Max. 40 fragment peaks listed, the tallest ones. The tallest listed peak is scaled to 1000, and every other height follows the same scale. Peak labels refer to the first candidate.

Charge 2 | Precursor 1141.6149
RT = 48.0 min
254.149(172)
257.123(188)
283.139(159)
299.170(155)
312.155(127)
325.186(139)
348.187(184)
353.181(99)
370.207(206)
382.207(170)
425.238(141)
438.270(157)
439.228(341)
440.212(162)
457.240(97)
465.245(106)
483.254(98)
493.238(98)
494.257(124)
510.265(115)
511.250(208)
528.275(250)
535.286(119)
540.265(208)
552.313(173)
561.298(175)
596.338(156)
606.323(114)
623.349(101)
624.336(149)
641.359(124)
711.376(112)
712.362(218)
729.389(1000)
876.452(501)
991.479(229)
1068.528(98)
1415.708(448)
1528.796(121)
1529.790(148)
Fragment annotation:
| m/z | ion |
|---|---|
| 729.389 | y7 |
| 876.452 | y8 |
| 1415.708 | y13 |
| 439.228 | b5-H2O |
| 528.275 | b6 |
| 991.479 | y9 |
| 712.362 | y7-NH3 |
| 511.250 | b6-NH3 |
| 540.265 | internal PDVID |
| 370.207 | internal IANA |
| 257.123 | internal ANA |
| 348.187 | y3 |
| 561.298 | y5 |
| 254.149 | b3-H2O |
| 382.207 | internal PANV |
| 440.212 | b5-NH3 |
| 283.139 | internal PAN |
| 299.170 | internal IAN |
| 624.336 | b7-NH3 |
| 1529.790 | y14 iso1 |
| 425.238 | internal LPDV |
| 325.186 | b4-H2O |
| 312.155 | internal PDV |
| 641.359 | b7 |
| 1528.796 | y14 |
| 510.265 | b6-H2O |
| 711.376 | y7-H2O |
| 623.349 | b7-H2O |
| 457.240 | b5 |
Suggested sequence: ASIANALILPDVIDFPANVNSK
Certainty: 90%
Next best: none
Modifications: none | Elemental formula: C103H168N26O32 | Theoretical neutral mass: 2281.2318 Da | Precursor error: -7.2 ppm | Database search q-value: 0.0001 | Species: Flavobacterium johnsoniae | Neutral mass: 2281.215 Da

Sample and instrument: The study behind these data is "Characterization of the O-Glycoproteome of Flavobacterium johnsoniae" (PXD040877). The sample under study is from Flavobacterium johnsoniae UW101. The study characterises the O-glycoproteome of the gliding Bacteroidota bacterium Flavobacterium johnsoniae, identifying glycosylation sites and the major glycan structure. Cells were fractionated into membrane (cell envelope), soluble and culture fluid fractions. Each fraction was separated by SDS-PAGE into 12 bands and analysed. Sample conditions: strain: UW101; material: soluble fraction; extract: SDS-PAGE gel bands, trypsin digest. Enzyme used for proteolysis: trypsin. The experiment used Orbitrap Fusion Lumos as its mass spectrometer.